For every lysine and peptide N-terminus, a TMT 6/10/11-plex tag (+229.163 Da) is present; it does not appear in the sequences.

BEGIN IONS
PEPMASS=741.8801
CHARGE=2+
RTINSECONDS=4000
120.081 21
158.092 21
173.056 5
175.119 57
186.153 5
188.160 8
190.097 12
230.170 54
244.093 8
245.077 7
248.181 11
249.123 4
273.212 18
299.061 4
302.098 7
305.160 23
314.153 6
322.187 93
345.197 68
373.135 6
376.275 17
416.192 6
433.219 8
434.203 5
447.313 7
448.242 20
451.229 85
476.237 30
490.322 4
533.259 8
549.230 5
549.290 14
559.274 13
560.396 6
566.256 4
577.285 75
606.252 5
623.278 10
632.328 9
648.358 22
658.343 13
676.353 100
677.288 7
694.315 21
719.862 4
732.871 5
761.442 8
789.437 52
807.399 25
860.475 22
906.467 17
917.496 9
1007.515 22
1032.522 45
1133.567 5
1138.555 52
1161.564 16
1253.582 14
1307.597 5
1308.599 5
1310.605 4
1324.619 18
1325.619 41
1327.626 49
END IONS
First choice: DMTVIAGDEFR - confident
Mods: only the fixed ones
Matched intensity: 80%
Bond coverage: 10 of 10
Protein: Bent, isoform F (bt, D1YSG0)
Protein positions: 6865-6875
Observed mass: 1481.746 Da
Fragment assignments: 120.081 imm. F, 158.092 y1-NH3, 173.056 GD internal, 175.119 y1, 230.170 whole tag, 244.093 AGD internal, 245.077 DE internal, 302.098 GDE internal, 305.160 y2-NH3, 322.187 y2, 345.197 b1, 373.135 AGDE internal, 433.219 y3-H2O, 434.203 y3-NH3, 448.242 a2, 451.229 y3, 476.237 b2, 549.230 y4-NH3, 549.290 a3, 559.274 b3-H2O, 566.256 y4, 577.285 b3, 606.252 y5-NH3, 623.278 y5, 648.358 a4, 658.343 b4-H2O, 676.353 b4, 677.288 y6-NH3, 694.315 y6, 732.871 prec-H2O++, 761.442 a5, 789.437 b5, 807.399 y7, 860.475 b6, 906.467 y8, 917.496 b7, 1007.515 y9, 1032.522 b8, 1133.567 a9, 1138.555 y10, 1161.564 b9

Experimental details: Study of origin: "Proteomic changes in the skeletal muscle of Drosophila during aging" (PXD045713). Sample organism: Drosophila melanogaster. Conditions of this sample: run type: fraction series; strain: w1118; material: thorax (skeletal muscle), male; mixed conditions: age 1 week and 8 weeks; fraction: 9. Digest: trypsin. MS/MS on Orbitrap Fusion, fragmentation by HCD.